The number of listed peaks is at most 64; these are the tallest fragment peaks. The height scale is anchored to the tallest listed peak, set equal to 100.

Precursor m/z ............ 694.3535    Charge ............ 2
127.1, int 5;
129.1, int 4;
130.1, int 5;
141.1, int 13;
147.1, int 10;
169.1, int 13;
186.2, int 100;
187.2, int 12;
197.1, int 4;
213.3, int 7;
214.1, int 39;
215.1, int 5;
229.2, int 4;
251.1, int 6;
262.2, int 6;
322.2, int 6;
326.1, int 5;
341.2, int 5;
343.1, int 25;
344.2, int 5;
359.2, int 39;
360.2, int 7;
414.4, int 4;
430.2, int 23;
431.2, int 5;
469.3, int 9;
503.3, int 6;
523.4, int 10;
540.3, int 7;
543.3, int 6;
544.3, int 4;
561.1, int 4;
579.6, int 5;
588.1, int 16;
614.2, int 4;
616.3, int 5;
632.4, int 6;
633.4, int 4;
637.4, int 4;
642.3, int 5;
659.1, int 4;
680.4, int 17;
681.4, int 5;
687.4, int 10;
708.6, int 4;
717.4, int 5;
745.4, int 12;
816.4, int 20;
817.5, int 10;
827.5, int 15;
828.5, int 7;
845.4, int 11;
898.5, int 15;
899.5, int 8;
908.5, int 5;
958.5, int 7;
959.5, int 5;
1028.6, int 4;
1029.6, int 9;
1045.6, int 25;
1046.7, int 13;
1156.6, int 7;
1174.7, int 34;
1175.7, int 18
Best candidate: NVEFAFHLAPDK, 0.99
Modifications: none
Precursor mass error: -0.5 ppm
Intensity explained: 69%
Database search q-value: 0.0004
From protein: Glucanase (Ccel_0732, B8I7V4)
Order taken from the database: none
Fragment ions: 129.1 -> y1-H2O | 130.1 -> y1-NH3 | 147.1 -> y1 | 186.2 -> a2 | 197.1 -> b2-NH3 | 214.1 -> b2 | 262.2 -> y2 | 326.1 -> b3-NH3 | 341.2 -> y3-H2O | 343.1 -> b3 | 359.2 -> y3 | 360.2 -> y3+i | 430.2 -> y4 | 431.2 -> y4+i | 523.4 -> y9(2+) | 588.1 -> y10(2+) | 637.4 -> y11(2+) | 680.4 -> y6 | 681.4 -> y6+i | 827.5 -> y7 | 845.4 -> b7 | 898.5 -> y8 | 899.5 -> y8+i | 958.5 -> b8 | 959.5 -> b8+i | 1028.6 -> y9-NH3 | 1029.6 -> b9 | 1045.6 -> y9 | 1046.7 -> y9+i | 1156.6 -> y10-H2O | 1174.7 -> y10 | 1175.7 -> y10+i

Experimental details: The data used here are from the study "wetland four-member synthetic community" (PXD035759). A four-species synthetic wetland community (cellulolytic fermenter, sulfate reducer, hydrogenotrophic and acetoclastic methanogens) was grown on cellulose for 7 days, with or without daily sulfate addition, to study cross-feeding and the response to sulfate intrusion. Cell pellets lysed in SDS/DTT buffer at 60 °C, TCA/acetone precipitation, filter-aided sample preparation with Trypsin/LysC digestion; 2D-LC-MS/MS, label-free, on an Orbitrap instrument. For digestion, trypsin was used. Fragmentation was carried out by HCD, with LTQ Orbitrap Elite as the instrument. Fragment tolerance: 0.5 m/z.